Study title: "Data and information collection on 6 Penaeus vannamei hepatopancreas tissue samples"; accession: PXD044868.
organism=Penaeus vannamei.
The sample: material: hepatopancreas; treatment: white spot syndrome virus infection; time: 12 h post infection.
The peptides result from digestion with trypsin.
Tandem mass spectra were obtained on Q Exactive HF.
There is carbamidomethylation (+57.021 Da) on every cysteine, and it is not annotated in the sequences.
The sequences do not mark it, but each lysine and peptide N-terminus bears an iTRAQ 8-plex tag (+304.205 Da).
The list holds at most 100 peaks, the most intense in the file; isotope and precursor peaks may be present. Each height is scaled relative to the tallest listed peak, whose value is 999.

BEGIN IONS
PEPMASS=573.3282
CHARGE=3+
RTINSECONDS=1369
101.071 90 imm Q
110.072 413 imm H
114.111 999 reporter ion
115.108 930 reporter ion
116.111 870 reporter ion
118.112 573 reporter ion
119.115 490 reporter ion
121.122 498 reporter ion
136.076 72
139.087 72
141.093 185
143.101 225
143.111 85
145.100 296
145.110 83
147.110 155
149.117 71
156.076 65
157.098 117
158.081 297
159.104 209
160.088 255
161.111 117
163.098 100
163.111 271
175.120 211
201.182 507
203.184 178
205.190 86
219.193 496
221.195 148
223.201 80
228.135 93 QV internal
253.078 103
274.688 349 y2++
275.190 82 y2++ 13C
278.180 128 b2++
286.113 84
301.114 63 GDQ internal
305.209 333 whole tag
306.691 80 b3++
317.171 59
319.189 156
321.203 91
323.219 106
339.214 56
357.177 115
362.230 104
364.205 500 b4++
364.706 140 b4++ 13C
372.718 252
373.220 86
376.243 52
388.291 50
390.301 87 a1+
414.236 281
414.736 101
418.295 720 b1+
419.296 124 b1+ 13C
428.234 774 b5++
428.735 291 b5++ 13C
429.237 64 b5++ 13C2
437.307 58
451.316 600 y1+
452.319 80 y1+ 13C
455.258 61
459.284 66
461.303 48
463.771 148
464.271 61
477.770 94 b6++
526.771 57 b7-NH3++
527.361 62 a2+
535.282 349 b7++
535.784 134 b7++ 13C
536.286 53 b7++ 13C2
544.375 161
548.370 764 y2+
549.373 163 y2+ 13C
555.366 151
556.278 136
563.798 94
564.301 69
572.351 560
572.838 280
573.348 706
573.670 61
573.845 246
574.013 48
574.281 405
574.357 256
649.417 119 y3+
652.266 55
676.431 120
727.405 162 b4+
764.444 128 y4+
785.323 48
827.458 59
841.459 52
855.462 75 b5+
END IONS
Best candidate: LHGDQVDTPK 0.99
Molecular formula: C61[13C]14H124N20[15N]2O23 | Theoretical neutral mass: 1716.9620 Da | Precursor error: +0.4 ppm | Share of listed intensity explained: 53% | Backbone bonds with an ion: 9 of 9 | Organism: Penaeus vannamei | Order taken from the database: none